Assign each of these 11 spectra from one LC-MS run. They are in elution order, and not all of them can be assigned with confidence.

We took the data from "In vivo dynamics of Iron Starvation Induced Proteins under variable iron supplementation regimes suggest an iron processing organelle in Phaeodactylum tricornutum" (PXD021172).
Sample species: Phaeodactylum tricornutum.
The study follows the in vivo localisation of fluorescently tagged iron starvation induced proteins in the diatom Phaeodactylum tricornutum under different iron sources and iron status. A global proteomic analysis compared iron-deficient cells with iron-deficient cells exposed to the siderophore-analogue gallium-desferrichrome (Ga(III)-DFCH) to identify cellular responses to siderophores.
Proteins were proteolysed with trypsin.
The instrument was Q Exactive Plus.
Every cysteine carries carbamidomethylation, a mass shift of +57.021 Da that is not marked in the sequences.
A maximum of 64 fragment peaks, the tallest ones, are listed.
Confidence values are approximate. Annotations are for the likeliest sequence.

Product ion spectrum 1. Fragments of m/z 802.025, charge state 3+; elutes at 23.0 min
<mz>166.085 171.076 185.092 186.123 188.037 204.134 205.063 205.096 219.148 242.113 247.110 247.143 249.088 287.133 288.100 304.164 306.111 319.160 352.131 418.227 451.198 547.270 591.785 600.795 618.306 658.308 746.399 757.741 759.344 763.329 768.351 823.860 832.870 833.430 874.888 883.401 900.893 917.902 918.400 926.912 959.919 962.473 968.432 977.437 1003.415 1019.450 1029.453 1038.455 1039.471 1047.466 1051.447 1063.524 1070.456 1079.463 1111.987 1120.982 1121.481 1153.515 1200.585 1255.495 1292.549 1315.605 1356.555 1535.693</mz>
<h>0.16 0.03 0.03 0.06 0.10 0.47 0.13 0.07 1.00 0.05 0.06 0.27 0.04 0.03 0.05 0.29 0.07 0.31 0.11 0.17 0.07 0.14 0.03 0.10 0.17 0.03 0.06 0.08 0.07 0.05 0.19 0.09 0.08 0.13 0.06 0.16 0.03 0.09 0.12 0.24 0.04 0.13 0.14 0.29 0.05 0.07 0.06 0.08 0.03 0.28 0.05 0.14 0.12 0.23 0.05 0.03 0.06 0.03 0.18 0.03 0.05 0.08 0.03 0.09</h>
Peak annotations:
204.134	y(2)
319.160	y(3)
418.227	y(4)
547.270	y(5)
618.306	y(6)
746.399	y(7)
833.430	y(8)
962.473	y(9)
1063.524	y(10)
1200.585	y(11)
600.795	y(11)++
1315.605	y(12)
658.308	y(12)++
1535.693	y(14)
768.351	y(14)++
832.870	y(15)++
883.401	y(16)++
926.912	y(17)++
977.437	y(18)++
1079.463	y(20)++
247.143	b(2)
304.164	b(3)
451.198	b(4)
186.123	y(2)-H2O
591.785	y(11)-H2O++
759.344	y(14)-H2O++
823.860	y(15)-H2O++
874.888	y(16)-NH3++
917.902	y(17)-H2O++
918.400	y(17)-NH3++
968.432	y(18)-H2O++
1047.466	y(20)-CH4SO++
1070.456	y(20)-H2O++
219.148	a(2)
205.063	int(GM[Oxidation])
205.096	int(FG)
249.088	int(M[Oxidation]T)
288.100	int(GM[Oxidation]T-H2O)
306.111	int(GM[Oxidation]T)
352.131	int(FGM[Oxidation])
Putative peptide: VFGM[Oxidation]TSTEGYDHTESKAEVDGK
Confidence in the match: 0.99
Protein: Flavodoxin-like domain-containing protein (PTTT1_LOCUS35102, A0A8J9X989)

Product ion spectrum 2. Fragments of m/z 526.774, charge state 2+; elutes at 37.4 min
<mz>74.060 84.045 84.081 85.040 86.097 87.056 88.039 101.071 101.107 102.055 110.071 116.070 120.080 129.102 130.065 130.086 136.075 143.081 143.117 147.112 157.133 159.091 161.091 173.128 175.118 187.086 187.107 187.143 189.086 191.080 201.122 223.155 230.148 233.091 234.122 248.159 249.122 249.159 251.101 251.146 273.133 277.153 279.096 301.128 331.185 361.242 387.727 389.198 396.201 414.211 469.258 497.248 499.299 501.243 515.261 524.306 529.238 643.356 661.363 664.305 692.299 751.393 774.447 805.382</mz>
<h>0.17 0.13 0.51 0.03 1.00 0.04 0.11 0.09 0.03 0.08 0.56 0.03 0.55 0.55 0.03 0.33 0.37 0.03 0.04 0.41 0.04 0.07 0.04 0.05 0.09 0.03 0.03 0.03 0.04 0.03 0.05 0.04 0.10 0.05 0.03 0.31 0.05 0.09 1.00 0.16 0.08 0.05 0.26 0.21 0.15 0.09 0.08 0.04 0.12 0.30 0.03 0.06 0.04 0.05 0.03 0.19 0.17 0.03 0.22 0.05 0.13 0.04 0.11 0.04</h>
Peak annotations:
147.112	y(1)
248.159	y(2)
361.242	y(3)
524.306	y(4)
661.363	y(5)
331.185	y(5)++
774.447	y(6)
387.727	y(6)++
469.258	y(7)++
279.096	b(2)
529.238	b(4)
692.299	b(5)
805.382	b(6)
129.102	y(1)-H2O
130.086	y(1)-NH3
230.148	y(2)-H2O
643.356	y(5)-H2O
88.039	a(1)
251.101	a(2)
501.243	a(4)
664.305	a(5)
249.159	int(YL-CO)
273.133	int(HY-CO)
277.153	int(YL)
301.128	int(HY)
414.211	int(YLH)
515.261	int(HYIT)
74.060	immonium T
84.081	immonium K-NH3
86.097	immonium L/I
101.107	immonium K
110.071	immonium H
136.075	immonium Y
Putative peptide: DYLHYITK
Confidence in the match: 0.99
Protein: Small ribosomal subunit protein uS17 N-terminal domain-containing protein (PHATRDRAFT_28562, B7G2U6)

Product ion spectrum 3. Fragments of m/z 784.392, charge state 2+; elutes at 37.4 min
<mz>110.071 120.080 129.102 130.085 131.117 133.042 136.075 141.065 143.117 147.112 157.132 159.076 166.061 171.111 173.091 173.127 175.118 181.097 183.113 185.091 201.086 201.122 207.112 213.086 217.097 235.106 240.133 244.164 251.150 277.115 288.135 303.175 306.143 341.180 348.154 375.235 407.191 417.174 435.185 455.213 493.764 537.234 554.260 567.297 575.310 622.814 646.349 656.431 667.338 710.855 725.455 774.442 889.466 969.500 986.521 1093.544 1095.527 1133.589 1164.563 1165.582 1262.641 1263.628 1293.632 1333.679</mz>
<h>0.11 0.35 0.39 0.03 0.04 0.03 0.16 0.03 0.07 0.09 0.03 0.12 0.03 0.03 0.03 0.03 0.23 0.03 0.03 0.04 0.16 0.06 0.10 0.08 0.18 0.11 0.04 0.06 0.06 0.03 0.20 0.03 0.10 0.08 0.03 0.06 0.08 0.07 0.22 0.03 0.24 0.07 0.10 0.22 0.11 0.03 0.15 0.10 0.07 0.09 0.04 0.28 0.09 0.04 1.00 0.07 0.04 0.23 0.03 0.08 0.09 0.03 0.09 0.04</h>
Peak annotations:
175.118	y(1)
375.235	y(3)
575.310	y(5)
646.349	y(6)
774.442	y(7)
889.466	y(8)
986.521	y(9)
493.764	y(9)++
1133.589	y(10)
567.297	y(10)++
1262.641	y(11)
1333.679	y(12)
667.338	y(12)++
710.855	y(13)++
235.106	b(2)
306.143	b(3)
435.185	b(4)
969.500	y(9)-NH3
622.814	y(11)-H2O++
217.097	b(2)-H2O
288.135	b(3)-H2O
417.174	b(4)-H2O
207.112	a(2)
407.191	a(4)
141.065	int(SA-H2O)
159.076	int(SA)
173.091	int(AE-CO)
173.127	int(IS-CO)
183.113	int(IS-H2O)
185.091	int(PD-CO)
201.086	int(AE)
201.122	int(IS)
213.086	int(PD)
277.115	int(EF)
341.180	int(PDK)
348.154	int(AEF)
120.080	immonium F
Putative peptide: FSAEFPDKAAEISR
Confidence in the match: 0.99
Protein: transketolase (PHATRDRAFT_29260, B7G5R3)

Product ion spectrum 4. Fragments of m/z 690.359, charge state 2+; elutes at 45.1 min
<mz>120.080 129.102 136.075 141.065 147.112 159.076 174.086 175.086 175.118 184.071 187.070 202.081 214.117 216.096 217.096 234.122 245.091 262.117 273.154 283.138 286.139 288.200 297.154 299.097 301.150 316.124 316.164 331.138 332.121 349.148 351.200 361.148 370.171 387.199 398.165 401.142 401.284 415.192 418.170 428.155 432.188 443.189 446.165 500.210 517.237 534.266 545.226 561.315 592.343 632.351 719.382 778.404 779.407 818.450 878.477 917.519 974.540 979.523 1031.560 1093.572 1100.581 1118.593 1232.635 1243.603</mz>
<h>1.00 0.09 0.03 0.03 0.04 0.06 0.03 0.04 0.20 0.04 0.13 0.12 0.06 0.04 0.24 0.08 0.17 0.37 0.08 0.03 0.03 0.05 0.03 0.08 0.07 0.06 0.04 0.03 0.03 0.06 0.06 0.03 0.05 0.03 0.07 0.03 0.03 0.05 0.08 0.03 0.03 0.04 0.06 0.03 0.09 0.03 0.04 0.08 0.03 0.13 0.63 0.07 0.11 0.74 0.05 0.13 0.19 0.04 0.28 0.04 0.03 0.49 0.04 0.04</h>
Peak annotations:
175.118	y(1)
288.200	y(2)
401.284	y(3)
561.315	y(4)
632.351	y(5)
719.382	y(6)
818.450	y(7)
917.519	y(8)
974.540	y(9)
1031.560	y(10)
1118.593	y(11)
1232.635	y(12)
262.117	b(2)
349.148	b(3)
1100.581	y(11)-H2O
245.091	b(2)-NH3
331.138	b(3)-H2O
332.121	b(3)-NH3
446.165	b(5)-NH3
234.122	a(2)
141.065	int(SA-H2O)
159.076	int(SA)
174.086	int(NS-CO)
184.071	int(NS-H2O)
202.081	int(NS)
214.117	int(GGV)
301.150	int(SGGV)
316.124	int(NSGG)
418.170	int(VSAC)
432.188	int(SACL)
120.080	immonium F
Putative peptide: FNSGGVVSACLIR
Confidence in the match: 0.99
Protein: Uncharacterized protein (PHATRDRAFT_50236, B7GDE6)

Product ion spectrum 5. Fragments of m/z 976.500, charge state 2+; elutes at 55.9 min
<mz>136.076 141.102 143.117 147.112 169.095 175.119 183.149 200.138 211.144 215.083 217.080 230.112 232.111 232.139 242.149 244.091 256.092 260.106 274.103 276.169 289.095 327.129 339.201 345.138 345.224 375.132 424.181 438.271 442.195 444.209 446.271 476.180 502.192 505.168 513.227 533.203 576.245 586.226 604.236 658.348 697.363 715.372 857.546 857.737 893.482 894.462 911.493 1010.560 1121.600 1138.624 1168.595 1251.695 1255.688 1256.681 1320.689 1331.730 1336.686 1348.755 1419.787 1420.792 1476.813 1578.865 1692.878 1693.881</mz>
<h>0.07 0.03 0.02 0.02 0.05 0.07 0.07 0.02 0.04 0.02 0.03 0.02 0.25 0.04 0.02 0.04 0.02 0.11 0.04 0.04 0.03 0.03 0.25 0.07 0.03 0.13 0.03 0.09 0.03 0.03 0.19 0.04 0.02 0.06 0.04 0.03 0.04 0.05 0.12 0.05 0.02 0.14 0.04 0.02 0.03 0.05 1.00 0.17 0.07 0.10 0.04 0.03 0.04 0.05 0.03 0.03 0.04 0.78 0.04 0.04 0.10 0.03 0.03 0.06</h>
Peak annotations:
175.119	y(1)
232.139	y(2)
345.224	y(3)
446.271	y(4)
658.348	y(6)
715.372	y(7)
911.493	y(9)
1010.560	y(10)
1138.624	y(11)
1251.695	y(12)
1348.755	y(13)
1419.787	y(14)
1476.813	y(15)
1692.878	y(17)
260.106	b(2)
375.132	b(3)
476.180	b(4)
533.203	b(5)
604.236	b(6)
697.363	y(7)-H2O
893.482	y(9)-H2O
894.462	y(9)-NH3
1121.600	y(11)-NH3
1331.730	y(13)-NH3
586.226	b(6)-H2O
232.111	a(2)
576.245	a(6)
141.102	int(AP-CO)
169.095	int(AP)
183.149	int(PI-CO)
211.144	int(PI)
217.080	int(DT)
230.112	int(TGA)
242.149	int(IQ)
256.092	int(DTG-H2O)
274.103	int(DTG)
339.201	int(PIQ)
345.138	int(DTGA)
438.271	int(PIQV)
1420.792	y(14) isotope
1693.881	y(17) isotope
Putative peptide: CVDTGAPIQVPVGPDTLGR
Confidence in the match: 0.99
Protein: ATP synthase subunit beta (atpB, B7FS46)

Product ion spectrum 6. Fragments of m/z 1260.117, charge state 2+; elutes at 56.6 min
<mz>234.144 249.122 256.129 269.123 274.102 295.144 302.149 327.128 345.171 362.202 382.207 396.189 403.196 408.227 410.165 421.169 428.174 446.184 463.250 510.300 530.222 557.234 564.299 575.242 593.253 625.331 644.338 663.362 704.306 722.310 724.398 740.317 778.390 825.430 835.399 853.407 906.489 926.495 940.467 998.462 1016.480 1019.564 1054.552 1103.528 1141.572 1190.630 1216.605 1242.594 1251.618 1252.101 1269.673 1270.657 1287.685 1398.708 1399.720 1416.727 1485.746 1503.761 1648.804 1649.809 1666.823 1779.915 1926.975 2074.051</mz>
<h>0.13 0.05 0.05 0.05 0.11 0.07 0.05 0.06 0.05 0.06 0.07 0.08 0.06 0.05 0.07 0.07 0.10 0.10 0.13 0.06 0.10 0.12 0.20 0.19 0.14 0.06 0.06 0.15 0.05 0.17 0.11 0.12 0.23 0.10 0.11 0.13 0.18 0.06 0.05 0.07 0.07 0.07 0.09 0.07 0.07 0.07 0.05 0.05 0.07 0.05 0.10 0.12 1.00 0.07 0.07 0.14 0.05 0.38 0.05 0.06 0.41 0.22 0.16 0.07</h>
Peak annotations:
234.144	y(2)
362.202	y(3)
463.250	y(4)
564.299	y(5)
663.362	y(6)
778.390	y(7)
906.489	y(8)
1019.564	y(9)
1190.630	y(11)
1287.685	y(12)
644.338	y(12)++
1416.727	y(13)
1503.761	y(14)
1666.823	y(15)
1779.915	y(16)
1926.975	y(17)
2074.051	y(18)
274.102	b(3)
446.184	b(5)
593.253	b(6)
740.317	b(7)
853.407	b(8)
1016.480	b(9)
345.171	y(3)-NH3
1269.673	y(12)-H2O
1270.657	y(12)-NH3
1398.708	y(13)-H2O
1485.746	y(14)-H2O
1648.804	y(15)-H2O
1649.809	y(15)-NH3
327.128	b(4)-H2O
428.174	b(5)-H2O
575.242	b(6)-H2O
722.310	b(7)-H2O
835.399	b(8)-H2O
998.462	b(9)-H2O
249.122	int(TF)
269.123	int(PGN)
295.144	int(FF)
382.207	int(PGNI)
396.189	int(TFF)
408.227	int(FFL)
510.300	int(PGNIK)
625.331	int(PGNIKD)
1399.720	y(13)-H2O isotope
Putative peptide: GDTATFFLYSEPGNIKDVTTQSK
Confidence in the match: 0.99
Protein: PsbP C-terminal domain-containing protein (PTTT1_LOCUS44859, A0A8J9T4G4)

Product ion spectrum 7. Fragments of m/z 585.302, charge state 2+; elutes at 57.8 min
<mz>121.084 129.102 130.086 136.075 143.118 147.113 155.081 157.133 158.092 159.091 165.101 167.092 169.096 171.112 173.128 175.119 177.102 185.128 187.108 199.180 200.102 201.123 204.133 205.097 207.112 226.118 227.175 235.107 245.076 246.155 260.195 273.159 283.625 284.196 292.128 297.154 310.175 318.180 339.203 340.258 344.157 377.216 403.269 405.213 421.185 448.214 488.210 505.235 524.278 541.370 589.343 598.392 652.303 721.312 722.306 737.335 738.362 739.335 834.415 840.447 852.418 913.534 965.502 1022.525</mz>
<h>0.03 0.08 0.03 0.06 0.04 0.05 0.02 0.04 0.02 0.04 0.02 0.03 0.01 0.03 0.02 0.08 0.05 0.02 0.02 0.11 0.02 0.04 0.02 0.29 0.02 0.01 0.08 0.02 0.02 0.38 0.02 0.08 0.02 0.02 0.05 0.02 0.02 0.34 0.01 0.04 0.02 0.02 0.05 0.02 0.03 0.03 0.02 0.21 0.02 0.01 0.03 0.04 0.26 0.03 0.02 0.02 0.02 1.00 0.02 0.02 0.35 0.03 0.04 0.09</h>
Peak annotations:
175.119	y(1)
246.155	y(2)
448.214	y(4)
505.235	y(5)
652.303	y(6)
739.335	y(7)
852.418	y(8)
965.502	y(9)
1022.525	y(10)
205.097	b(2)
318.180	b(3)
158.092	y(1)-NH3
344.157	y(3)-NH3
488.210	y(5)-NH3
722.306	y(7)-NH3
834.415	y(8)-H2O
177.102	a(2)
143.118	int(GL-CO)
171.112	int(GL)
173.128	int(IS-CO)
199.180	int(LI-CO)
201.123	int(IS)
207.112	int(SF-CO)
227.175	int(LI)
235.107	int(SF)
284.196	int(GLI)
292.128	int(SFG)
405.213	int(ISFG)
Putative peptide: FGLISFGSDAR
Confidence in the match: 0.99
Protein: VWFA domain-containing protein (PHATRDRAFT_54892, B7G6X2)

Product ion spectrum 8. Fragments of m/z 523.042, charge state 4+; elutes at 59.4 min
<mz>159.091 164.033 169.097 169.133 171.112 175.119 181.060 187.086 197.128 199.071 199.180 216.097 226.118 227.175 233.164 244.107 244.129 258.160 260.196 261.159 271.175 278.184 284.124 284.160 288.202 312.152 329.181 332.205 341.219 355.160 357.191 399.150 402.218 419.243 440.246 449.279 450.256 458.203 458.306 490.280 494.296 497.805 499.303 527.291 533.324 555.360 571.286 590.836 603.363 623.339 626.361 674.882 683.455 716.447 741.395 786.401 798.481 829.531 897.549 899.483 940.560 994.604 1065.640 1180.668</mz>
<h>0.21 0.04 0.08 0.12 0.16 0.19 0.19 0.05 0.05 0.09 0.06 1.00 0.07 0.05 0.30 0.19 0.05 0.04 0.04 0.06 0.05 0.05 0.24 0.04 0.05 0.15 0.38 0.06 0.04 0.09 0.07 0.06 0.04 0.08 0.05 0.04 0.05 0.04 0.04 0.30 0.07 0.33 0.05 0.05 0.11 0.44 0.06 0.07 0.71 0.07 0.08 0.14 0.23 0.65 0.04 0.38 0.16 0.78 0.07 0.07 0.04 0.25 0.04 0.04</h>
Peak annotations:
175.119	y(1)
288.202	y(2)
458.306	y(4)
555.360	y(5)
278.184	y(5)++
683.455	y(6)
798.481	y(7)
897.549	y(8)
449.279	y(8)++
994.604	y(9)
497.805	y(9)++
332.205	y(9)+++
1065.640	y(10)
533.324	y(10)++
1180.668	y(11)
590.836	y(11)++
674.882	y(13)++
450.256	y(13)+++
171.112	b(2)
341.219	b(4)
626.361	b(6)
741.395	b(7)
271.175	y(2)-NH3
284.124	int(DPA)
312.152	int(VDP)
355.160	int(PADA)
357.191	int(IGW)
399.150	int(DPAD)
440.246	int(PVDK)
458.203	int(GWVD)
159.091	immonium W
Putative peptide: AVIGWVDPADAPVDKPGLLR
Confidence in the match: 0.99
Protein: Uncharacterized protein (PTTT1_LOCUS39300, A0A8J9SEX7)
Likely also present: FLYESFLK/2 at m/z 523.78, with y(2) 260.196, b(2) 261.159, y(4) 494.296, y(5) 623.339, y(6) 786.401, y(7) 899.483

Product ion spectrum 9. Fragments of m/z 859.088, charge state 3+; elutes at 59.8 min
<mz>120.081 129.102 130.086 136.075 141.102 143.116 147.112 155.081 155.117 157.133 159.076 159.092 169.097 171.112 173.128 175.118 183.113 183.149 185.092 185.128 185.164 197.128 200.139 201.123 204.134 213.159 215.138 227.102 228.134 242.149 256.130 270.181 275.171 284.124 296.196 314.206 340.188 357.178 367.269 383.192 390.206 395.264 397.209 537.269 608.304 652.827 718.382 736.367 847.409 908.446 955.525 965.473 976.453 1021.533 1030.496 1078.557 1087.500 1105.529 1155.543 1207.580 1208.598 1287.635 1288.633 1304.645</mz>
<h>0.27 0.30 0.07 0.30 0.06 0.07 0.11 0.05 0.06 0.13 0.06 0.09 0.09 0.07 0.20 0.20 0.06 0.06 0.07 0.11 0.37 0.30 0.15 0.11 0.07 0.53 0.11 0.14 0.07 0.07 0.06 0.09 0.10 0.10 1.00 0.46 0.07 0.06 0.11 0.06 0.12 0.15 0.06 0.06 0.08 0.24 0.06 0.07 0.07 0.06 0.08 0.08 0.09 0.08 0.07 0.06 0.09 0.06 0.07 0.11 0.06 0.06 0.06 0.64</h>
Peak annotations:
175.118	y(1)
390.206	y(3)
718.382	y(6)
976.453	y(8)
1105.529	y(9)
185.128	b(2)
242.149	b(3)
357.178	b(4)
1087.500	y(9)-H2O
1078.557	b(11)-H2O
157.133	a(2)
Putative peptide: AIGDINEAALQATTTEEENTLSQR
Confidence in the match: 0.90
Protein: Syntaxin N-terminal domain-containing protein (PTTT1_LOCUS37625, A0A8J9X9S0)

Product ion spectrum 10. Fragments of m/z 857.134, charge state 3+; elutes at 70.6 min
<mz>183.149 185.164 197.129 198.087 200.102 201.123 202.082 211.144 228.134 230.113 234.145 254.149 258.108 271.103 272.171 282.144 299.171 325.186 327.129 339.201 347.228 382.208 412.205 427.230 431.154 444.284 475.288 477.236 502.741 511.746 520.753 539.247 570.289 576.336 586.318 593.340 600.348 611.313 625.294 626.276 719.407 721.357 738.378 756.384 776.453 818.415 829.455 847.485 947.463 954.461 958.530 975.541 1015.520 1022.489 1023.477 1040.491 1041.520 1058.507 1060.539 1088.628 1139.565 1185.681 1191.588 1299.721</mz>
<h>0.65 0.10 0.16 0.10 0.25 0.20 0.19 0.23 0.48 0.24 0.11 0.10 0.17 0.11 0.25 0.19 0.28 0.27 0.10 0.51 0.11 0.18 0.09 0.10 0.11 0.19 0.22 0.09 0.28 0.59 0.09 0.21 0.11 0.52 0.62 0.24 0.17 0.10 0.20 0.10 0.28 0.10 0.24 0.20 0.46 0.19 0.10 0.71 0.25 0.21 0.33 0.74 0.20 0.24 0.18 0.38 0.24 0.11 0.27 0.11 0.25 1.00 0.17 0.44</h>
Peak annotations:
234.145	y(2)
347.228	y(3)
475.288	y(4)
576.336	y(5)
776.453	y(7)
847.485	y(8)
975.541	y(9)
1088.628	y(10)
1185.681	y(11)
593.340	y(11)++
1299.721	y(12)
200.102	b(2)
299.171	b(3)
427.230	b(4)
756.384	b(7)
1058.507	b(10)
958.530	y(9)-NH3
282.144	b(3)-NH3
539.247	b(5)-NH3
625.294	b(6)-H2O
626.276	b(6)-NH3
738.378	b(7)-H2O
954.461	b(9)-NH3
1040.491	b(10)-H2O
1139.565	b(11)-H2O
183.149	int(PI-CO)
201.123	int(SL)
211.144	int(PI)
228.134	int(VQ)
230.113	int(TQ)
258.108	int(QE)
325.186	int(INP)
339.201	int(PIQ)
Putative peptide: QAVQESLNTSVINPIQASITQLSK
Confidence in the match: 0.99
Protein: Enhancer of mRNA-decapping protein 4 C-terminal domain-containing protein (PTTT1_LOCUS45005, A0A8J9SUW7)

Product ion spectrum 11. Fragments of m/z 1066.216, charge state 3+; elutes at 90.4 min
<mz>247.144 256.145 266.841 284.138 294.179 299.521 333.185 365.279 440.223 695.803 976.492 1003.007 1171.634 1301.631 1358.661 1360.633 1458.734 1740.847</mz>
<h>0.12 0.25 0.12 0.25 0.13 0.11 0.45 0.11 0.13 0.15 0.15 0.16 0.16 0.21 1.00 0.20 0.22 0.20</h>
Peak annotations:
333.185	y(3)
1301.631	y(12)
1358.661	y(13)
1740.847	y(16)
247.144	b(2)
256.145	int(PW-CO)
284.138	int(PW)
Putative peptide: VFFPNLDAPLTIQPWVGPVEVQEATDGTR
Confidence in the match: 0.60